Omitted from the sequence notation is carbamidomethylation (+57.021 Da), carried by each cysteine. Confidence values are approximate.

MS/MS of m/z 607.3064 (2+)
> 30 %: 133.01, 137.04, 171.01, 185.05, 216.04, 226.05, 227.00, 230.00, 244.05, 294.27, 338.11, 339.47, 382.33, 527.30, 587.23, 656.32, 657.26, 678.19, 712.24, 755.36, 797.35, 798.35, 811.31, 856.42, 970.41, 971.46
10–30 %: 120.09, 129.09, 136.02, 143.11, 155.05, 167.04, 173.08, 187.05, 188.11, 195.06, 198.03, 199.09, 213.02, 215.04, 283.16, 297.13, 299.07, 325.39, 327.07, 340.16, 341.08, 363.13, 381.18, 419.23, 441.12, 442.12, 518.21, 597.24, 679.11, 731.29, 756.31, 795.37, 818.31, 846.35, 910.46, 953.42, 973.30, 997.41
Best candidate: DQNTVETLQR(+10.01) (99%)
Modified residues: a heavy SILAC label on R10; Elemental formula: C42[13C]6H82N12[15N]4O20; Theoretical neutral mass: 1212.5974 Da; Precursor error: +0.7 ppm; Intensity explained: 35%; Source protein: Spectrin beta chain, non-erythrocytic 1 (SPTBN1, Q01082); Residues: 1835-1844; Protein's organism: Homo sapiens; Order not fixed by the main ion series: D1-Q2, T7-Q9
Assignments: y5 = 656.32, y1 = 185.05, y8 = 970.41, y4 = 527.30, y6 = 755.36, b2 = 244.05, y8 isotope = 971.46, b2-H2O = 226.05, y7 = 856.42, y5 isotope = 657.26, a2 = 216.04, y8-NH3 = 953.42, y6 isotope = 756.31, b4-H2O = 441.12, b3-H2O = 340.16, y1-H2O = 167.04

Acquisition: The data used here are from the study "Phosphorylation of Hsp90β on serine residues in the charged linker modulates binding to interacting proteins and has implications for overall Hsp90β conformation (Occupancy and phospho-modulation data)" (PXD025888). Taxonomy: Homo sapiens. Run on Orbitrap Fusion. Expect fragment mass errors of up to 0.5 m/z.